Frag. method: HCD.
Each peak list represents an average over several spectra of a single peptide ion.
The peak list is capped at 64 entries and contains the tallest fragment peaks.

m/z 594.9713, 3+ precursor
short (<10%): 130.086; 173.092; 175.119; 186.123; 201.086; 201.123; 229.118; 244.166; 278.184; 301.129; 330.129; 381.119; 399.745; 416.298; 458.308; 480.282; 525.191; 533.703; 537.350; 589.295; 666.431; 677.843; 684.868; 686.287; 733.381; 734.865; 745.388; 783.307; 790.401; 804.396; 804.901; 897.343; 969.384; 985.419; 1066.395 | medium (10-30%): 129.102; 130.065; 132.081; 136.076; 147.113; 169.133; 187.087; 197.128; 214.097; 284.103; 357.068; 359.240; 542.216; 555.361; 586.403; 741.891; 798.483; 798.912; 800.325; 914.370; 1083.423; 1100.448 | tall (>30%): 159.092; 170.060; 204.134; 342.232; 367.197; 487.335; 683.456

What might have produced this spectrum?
{"WNNNRNGEDPVAIRK": "confident, 99%"}

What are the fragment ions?
129.10 -> y1-18, 130.09 -> y1-17, 147.11 -> y1, 159.09 -> W immonium, 169.13 -> int. PV-28, 197.13 -> int. PV, 284.10 -> b2-17, 301.13 -> b2, 342.23 -> y6^2, 399.75 -> y7^2, 416.30 -> y3, 487.34 -> y4, 537.35 -> int. PVAIR, 542.22 -> b9-17^2, 586.40 -> y5, 589.30 -> p-17^3, 666.43 -> y6-17, 683.46 -> y6, 684.87 -> y12^2, 733.38 -> y13-17^2, 741.89 -> y13^2, 790.40 -> y14-17^2, 798.48 -> y7, 798.91 -> y14^2, 985.42 -> b8, 1083.42 -> b9-17, 1100.45 -> b9

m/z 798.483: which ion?
The peak at m/z 798.483 is y7: the last 7 residues (DPVAIRK), charge 1+.

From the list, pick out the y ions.
y1, y3, y4, y5, y6, y7, y12, y13 and y14.